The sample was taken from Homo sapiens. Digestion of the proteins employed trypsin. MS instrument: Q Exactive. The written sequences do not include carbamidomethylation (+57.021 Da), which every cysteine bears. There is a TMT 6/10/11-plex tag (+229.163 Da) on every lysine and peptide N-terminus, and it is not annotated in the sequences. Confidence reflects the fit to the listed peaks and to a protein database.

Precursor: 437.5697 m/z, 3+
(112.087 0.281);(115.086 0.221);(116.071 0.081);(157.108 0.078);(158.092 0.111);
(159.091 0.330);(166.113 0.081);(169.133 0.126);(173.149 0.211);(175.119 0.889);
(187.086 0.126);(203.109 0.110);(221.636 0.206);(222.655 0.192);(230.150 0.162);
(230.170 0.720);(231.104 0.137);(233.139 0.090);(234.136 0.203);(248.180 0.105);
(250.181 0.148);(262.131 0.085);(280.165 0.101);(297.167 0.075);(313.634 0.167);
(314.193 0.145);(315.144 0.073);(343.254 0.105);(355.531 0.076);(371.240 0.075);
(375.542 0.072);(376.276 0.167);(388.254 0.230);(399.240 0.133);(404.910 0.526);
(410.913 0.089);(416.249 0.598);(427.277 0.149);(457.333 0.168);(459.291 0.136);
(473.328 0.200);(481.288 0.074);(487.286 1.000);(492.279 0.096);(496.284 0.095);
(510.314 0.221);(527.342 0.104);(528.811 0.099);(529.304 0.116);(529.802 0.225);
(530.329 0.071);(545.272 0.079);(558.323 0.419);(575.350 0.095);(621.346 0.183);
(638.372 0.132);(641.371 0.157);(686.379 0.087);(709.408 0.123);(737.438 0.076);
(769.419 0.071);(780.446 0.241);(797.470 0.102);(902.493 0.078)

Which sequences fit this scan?
WAAQT(ph)IRR
Est. probability: 0.99
Also possible: n/a

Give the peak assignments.
175.119 [y1+]; 166.113 [y2++]; 222.655 [y3++]; 416.249 [b1+]; 487.286 [b2+]; 558.323 [b3+]; 686.379 [b4+]; 157.108 [y1-H2O+]; 158.092 [y1-NH3+]; 314.193 [y2-NH3+]; 427.277 [y3-NH3+]; 527.342 [y4-H3PO4+]; 797.470 [y7-H3PO4+]; 399.240 [y7-H3PO4++]; 769.419 [b5-H3PO4+]; 388.254 [a1+]; 459.291 [a2+]; 530.329 [a3+]; 404.910 [precursor-H3PO4+++]; 112.087 [imm(R-NH3)]; 159.091 [imm(W)]; 230.170 [whole tag]

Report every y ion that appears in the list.
y1, y2 and y3.

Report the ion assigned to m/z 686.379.
Ion b4+ is the peak at m/z 686.379: the first 4 residues (WAAQ), charge 1+.

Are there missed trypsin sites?
Count: 1. Location: after R7.